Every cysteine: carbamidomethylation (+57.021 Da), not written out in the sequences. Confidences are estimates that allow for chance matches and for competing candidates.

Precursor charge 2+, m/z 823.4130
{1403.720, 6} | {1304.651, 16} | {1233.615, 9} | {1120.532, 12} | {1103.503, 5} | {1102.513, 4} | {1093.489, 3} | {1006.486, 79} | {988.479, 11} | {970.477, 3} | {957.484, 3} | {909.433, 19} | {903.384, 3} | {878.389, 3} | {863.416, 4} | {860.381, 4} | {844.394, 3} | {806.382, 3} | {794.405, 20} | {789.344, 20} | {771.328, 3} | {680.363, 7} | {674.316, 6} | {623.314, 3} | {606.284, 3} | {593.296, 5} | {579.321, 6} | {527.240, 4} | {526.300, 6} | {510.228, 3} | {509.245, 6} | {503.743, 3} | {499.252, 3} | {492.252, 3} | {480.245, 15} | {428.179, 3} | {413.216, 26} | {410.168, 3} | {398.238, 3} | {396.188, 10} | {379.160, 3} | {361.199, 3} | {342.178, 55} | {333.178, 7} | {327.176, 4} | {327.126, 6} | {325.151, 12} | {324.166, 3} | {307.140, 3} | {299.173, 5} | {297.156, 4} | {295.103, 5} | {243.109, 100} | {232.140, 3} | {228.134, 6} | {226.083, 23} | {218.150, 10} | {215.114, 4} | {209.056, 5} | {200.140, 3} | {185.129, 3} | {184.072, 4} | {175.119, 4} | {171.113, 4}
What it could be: {"NQVALNPN(+0.98)NTVFDAK": "strong"}
Theoretical neutral mass: 1644.8107 Da; Error: +0.4 ppm; Bonds covered: 12 of 14; Measured neutral mass: 1644.811 Da; Residues the ladder does not order: N1-Q2, A14-K15
Fragment ions: [(218.150, "y2"), (333.178, "y3"), (480.245, "y4"), (579.321, "y5"), (680.363, "y6"), (794.405, "y7"), (909.433, "y8"), (1006.486, "y9"), (503.743, "y9(2+)"), (1120.532, "y10"), (1233.615, "y11"), (1304.651, "y12"), (1403.720, "y13"), (243.109, "b2"), (342.178, "b3"), (413.216, "b4"), (526.300, "b5"), (200.140, "y2-H2O"), (988.479, "y9-H2O"), (1102.513, "y10-H2O"), (1103.503, "y10-NH3"), (226.083, "b2-NH3"), (324.166, "b3-H2O"), (325.151, "b3-NH3"), (396.188, "b4-NH3"), (623.314, "b6-NH3"), (215.114, "a2"), (171.113, "internal VA"), (185.129, "internal AL"), (228.134, "internal QV"), (299.173, "internal QVA"), (398.238, "internal VALN"), (428.179, "internal PN(+0.98)NT"), (674.316, "internal PN(+0.98)NTVF")]

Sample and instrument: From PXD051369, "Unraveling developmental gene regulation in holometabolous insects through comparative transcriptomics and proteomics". The origin of the sample is Bombyx mori. Sample details: material: whole animal; time: egg, freshly laid (white); stage: egg. Protease used: trypsin. MS2 spectra: HCD, acquired on Orbitrap Exploris 480.